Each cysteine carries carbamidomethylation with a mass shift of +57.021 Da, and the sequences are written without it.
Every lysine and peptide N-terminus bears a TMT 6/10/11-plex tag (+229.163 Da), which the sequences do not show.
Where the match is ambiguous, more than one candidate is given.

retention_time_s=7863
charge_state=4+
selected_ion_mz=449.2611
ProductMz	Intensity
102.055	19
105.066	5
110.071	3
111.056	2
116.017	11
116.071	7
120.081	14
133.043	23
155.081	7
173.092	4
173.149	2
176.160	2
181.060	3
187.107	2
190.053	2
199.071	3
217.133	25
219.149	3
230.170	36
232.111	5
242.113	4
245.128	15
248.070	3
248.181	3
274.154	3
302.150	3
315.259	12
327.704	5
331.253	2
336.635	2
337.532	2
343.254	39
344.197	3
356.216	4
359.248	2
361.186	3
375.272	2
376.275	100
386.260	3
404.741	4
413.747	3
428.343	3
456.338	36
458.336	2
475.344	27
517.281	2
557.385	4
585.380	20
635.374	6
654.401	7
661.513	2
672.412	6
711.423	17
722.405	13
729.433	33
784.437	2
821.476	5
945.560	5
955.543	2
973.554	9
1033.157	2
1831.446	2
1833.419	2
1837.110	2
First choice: ILESGPFVSCVK [0.99]
Mods: only the fixed ones
Molecular formula: C76[13C]8H138N16[15N]2O22S
Error: -0.6 ppm
Explained intensity: 82%
Cleavages seen: 10 of 11
From protein: Serotransferrin (TF, Q29443)
Protein's organism: Bos taurus
Observed mass: 1793.015 Da
Peaks accounted for:
m/z 102.06: imm E
m/z 120.08: imm F
m/z 133.04: imm C(cam)
m/z 155.08: internal-GP
m/z 187.11: internal-VS
m/z 217.13: internal-PF-CO
m/z 230.17: intact tag
m/z 242.11: internal-SGP
m/z 245.13: internal-PF
m/z 248.07: internal-SC
m/z 302.15: internal-GPF
m/z 315.26: a1
m/z 343.25: b1
m/z 344.20: internal-PFV
m/z 359.25: y1-NH3
m/z 376.28: y1
m/z 428.34: a2
m/z 456.34: b2
m/z 475.34: y2
m/z 557.39: a3
m/z 585.38: b3
m/z 635.37: y3
m/z 654.40: b4-H2O
m/z 672.41: b4
m/z 711.42: b5-H2O
m/z 722.41: y4
m/z 729.43: b5
m/z 821.48: y5
m/z 945.56: a7
m/z 955.54: b7-H2O
m/z 973.55: b7

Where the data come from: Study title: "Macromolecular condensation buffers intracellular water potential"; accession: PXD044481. Sample source (organism): Mus musculus. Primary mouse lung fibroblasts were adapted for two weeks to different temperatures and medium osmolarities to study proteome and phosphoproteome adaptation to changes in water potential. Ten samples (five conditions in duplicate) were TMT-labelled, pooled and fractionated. Sample conditions: material: primary lung fibroblasts; tmt channels: control, hypoosmotic, hyperosmotic, low temperature, high temperature (duplicates) mixed in one run. Peptides were produced with trypsin as the protease. The instrument was Q Exactive, and the fragmentation method was HCD.